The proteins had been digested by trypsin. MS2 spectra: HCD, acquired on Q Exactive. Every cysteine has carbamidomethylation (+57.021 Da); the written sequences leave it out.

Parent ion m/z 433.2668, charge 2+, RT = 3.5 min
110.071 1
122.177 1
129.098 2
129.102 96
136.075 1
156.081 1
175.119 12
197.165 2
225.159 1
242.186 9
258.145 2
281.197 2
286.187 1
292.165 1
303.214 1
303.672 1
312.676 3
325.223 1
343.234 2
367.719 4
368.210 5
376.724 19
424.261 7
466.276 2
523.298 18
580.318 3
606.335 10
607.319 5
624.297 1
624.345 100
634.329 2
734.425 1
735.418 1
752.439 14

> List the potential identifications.
IKTGYKR
Match probability: 0.99

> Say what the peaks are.
immonium Y at 136.075, y(1)+ at 175.119, b(2)-NH3+ at 225.159, b(2)+ at 242.186, y(2)-NH3+ at 286.187, internal-YK at 292.165, y(2)+ at 303.214, y(5)-H2O++ at 303.672, y(5)++ at 312.676, b(3)-H2O+ at 325.223, b(3)+ at 343.234, y(6)-H2O++ at 367.719, y(6)-NH3++ at 368.210, y(6)++ at 376.724, parent-H2O++ at 424.261, y(3)+ at 466.276, y(4)+ at 523.298, y(5)-H2O+ at 606.335, y(5)-NH3+ at 607.319, y(5)+ at 624.345, y(6)-H2O+ at 734.425, y(6)-NH3+ at 735.418, y(6)+ at 752.439

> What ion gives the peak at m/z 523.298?
At m/z 523.298 the ion is y(4)+, which denotes the last 4 residues (GYKR), charge 1+.

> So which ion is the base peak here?
m/z: 624.345 | Ion: y(5)+ | Description: the last 5 residues (TGYKR), charge 1+